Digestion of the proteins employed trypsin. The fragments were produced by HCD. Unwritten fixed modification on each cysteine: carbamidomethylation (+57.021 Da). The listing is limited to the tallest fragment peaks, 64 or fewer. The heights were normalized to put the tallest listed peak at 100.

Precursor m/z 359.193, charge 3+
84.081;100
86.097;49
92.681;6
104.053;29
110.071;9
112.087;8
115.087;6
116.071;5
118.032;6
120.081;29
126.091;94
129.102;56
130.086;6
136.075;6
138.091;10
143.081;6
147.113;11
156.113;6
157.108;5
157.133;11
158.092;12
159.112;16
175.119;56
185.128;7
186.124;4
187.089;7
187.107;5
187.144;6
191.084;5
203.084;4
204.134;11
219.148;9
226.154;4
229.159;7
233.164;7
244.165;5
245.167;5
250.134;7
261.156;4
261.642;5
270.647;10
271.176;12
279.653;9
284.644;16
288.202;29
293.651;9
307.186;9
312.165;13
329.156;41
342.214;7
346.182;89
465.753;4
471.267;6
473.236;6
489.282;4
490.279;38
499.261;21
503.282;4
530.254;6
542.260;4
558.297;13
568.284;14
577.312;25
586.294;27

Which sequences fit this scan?
RGDK(ac)SMALR
Confidence: strong, 90%
Other possibilities: none in contention

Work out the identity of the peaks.
175.119 y1 | 288.202 y2 | 490.279 y4 | 577.312 y5 | 329.156 b3 | 499.261 b4 | 250.134 b4++ | 586.294 b5 | 293.651 b5++ | 157.108 y1-H2O | 158.092 y1-NH3 | 271.176 y2-NH3 | 342.214 y3-NH3 | 568.284 b5-H2O | 284.644 b5-H2O++ | 471.267 a4 | 558.297 a5 | 86.097 imm L/I | 104.053 imm M | 112.087 imm R-NH3 | 126.091 imm K(ac)-NH3

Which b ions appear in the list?
b3, b4 and b5.

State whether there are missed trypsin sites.
Cleavage did not occur after R1; the total is 1.

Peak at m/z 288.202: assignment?
The annotation at m/z 288.202 is y2, which stands for the last 2 residues (LR), charge 1+.

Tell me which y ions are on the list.
y1, y2, y4 and y5.